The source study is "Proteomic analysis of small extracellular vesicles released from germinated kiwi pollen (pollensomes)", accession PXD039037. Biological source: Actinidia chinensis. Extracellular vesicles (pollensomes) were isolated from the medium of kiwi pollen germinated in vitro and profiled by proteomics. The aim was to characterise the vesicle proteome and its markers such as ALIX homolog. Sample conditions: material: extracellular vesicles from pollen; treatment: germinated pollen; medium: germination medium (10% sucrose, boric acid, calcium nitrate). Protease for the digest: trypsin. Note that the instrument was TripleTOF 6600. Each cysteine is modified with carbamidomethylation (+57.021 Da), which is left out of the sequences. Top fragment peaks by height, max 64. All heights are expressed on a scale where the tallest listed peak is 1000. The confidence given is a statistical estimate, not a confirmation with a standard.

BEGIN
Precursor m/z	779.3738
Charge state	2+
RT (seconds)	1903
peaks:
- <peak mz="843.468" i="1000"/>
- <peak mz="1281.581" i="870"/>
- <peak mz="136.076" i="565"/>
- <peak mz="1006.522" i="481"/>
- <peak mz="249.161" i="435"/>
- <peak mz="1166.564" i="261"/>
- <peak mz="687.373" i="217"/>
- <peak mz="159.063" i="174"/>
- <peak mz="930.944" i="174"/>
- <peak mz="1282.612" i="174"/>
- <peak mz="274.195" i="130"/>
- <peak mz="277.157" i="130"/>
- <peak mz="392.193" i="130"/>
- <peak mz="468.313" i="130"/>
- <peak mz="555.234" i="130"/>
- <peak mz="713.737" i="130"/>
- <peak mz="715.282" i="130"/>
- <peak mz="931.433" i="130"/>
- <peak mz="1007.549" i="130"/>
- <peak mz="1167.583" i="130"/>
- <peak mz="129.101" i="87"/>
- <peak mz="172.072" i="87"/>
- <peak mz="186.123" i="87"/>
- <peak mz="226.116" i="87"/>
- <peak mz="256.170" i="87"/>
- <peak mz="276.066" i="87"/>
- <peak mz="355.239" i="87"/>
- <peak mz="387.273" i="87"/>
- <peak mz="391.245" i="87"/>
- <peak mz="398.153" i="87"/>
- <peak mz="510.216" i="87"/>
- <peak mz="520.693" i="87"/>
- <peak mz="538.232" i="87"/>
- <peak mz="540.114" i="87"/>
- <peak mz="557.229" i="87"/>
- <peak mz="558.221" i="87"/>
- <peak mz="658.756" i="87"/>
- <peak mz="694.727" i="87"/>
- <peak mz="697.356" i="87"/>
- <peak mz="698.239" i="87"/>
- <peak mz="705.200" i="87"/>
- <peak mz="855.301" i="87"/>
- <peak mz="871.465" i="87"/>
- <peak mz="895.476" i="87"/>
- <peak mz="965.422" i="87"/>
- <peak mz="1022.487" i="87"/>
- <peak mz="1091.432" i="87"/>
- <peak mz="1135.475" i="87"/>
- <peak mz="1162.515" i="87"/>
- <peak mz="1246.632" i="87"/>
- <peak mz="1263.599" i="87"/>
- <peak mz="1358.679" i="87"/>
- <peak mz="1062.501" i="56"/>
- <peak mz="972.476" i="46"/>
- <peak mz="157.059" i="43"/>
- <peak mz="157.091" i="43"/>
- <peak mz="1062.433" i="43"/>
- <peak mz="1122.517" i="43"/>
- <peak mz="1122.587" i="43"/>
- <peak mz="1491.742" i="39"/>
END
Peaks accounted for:
387.273 → y3 +LVR
687.373 → y6 +DNA
843.468 → y8 +GV
1006.522 → y9 +Y
1166.564 → y10 +C
1281.581 → y11 +D
277.157 → b2 +YL
715.282 → b5 +DCY
1263.599 → y11-H2O
249.161 → a2
276.066 → internal DC
136.076 → imm(Y)
Candidate sequences:
1. YLDCYGVDNALVR [0.99]
Modifications: only the fixed ones | Chemical formula: C68H104N18O22S | Cleavages seen: 6 of 12 | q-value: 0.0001 | Protein: UDP-N-acetylglucosamine diphosphorylase (CEY00_Acc15363, A0A2R6QME1) | Observed mass: 1556.733 Da | Order not fixed by the main ion series: Y1-L2, G6-V7, D8-A10, L11-R13